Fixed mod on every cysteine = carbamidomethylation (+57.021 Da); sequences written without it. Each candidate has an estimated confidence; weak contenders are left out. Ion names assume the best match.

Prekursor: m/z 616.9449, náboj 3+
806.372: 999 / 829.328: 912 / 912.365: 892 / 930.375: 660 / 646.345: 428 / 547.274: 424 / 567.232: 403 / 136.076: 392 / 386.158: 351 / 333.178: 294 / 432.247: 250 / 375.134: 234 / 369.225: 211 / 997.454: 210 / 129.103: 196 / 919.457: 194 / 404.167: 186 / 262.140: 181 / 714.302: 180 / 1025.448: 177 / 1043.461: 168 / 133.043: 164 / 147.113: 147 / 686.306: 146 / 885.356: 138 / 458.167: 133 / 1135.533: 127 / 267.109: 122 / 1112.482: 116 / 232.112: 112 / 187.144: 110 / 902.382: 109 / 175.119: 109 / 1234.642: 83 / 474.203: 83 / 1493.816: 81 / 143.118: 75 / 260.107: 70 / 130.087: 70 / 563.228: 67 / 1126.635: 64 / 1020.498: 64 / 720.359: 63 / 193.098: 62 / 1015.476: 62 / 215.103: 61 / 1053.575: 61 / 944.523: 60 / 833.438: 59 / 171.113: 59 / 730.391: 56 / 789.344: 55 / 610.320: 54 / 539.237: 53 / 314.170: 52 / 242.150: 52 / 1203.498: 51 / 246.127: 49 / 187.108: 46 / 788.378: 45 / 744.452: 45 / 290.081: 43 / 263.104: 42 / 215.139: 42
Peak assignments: y7 at 806.372, b6 at 829.328, b7-H2O at 912.365, b7 at 930.375, y6 at 646.345, y5 at 547.274, b4 at 567.232, Y immonium at 136.076, b3-H2O at 386.158, y3 at 333.178, y4 at 432.247, int(CVD) at 375.134, y1-H2O at 129.103, y8 at 919.457, b3 at 404.167, y2 at 262.140, b5 at 714.302, b8-H2O at 1025.448, b8 at 1043.461, C(cam) immonium at 133.043, y1 at 147.113, a5 at 686.306, y10 at 1135.533, b2 at 267.109, int(CV-CO) at 232.112, int(TL-CO) at 187.144, a7 at 902.382, int(CVDV) at 474.203, int(VA-CO) at 143.118, int(CV) at 260.107, y1-NH3 at 130.087, int(HYFD) at 563.228, y9 at 1020.498, a8 at 1015.476, int(VD) at 215.103, int(VA) at 171.113, y7-NH3 at 789.344, a4 at 539.237, int(VDV) at 314.170, b9 at 1203.498, int(VD-CO) at 187.108, int(FD) at 263.104, int(TL) at 215.139
ID: HEHYFDTLCVDVADK
Estimated probability: 99%
Mods: only the fixed ones
Error: -1.1 ppm
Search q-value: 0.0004
Protein match: Glycine dehydrogenase (decarboxylating) (gcvP, A0A7H8UD56)
Protein's organism: Enterobacter cloacae
Residues whose order the peaks leave open: H1-E2

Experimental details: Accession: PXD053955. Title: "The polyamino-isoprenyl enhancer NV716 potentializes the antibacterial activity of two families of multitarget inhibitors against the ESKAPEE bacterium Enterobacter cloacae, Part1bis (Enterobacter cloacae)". The sample originates from Enterobacter cloacae. Proteolysis: trypsin. Acquisition instrument: Q Exactive Plus. These are deconvoluted peaks, so an ion of higher charge, the precursor included, can appear at its 1+ m/z.